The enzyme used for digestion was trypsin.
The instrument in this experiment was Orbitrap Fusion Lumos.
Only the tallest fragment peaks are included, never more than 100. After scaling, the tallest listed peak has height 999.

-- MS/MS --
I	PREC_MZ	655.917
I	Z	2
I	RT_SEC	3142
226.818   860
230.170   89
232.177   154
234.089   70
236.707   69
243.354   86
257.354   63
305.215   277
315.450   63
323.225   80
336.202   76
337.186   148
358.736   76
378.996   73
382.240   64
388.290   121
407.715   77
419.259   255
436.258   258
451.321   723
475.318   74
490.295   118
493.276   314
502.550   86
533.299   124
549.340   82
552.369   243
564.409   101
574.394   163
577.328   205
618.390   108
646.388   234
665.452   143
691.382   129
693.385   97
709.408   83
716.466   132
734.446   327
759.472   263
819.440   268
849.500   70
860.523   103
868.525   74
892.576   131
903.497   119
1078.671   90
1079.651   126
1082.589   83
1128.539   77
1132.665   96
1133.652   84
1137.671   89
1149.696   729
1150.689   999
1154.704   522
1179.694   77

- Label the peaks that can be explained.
  intact tag (305.215), b1 (419.259), y1 (451.321), b3 (533.299), y2 (552.369), a4 (618.390), b4 (646.388), y3 (665.452), b5 (759.472), b6 (860.523), y6 (892.576)

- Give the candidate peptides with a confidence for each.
  [TMTpro]-NGGLITK[TMTpro]
Confidence: highly likely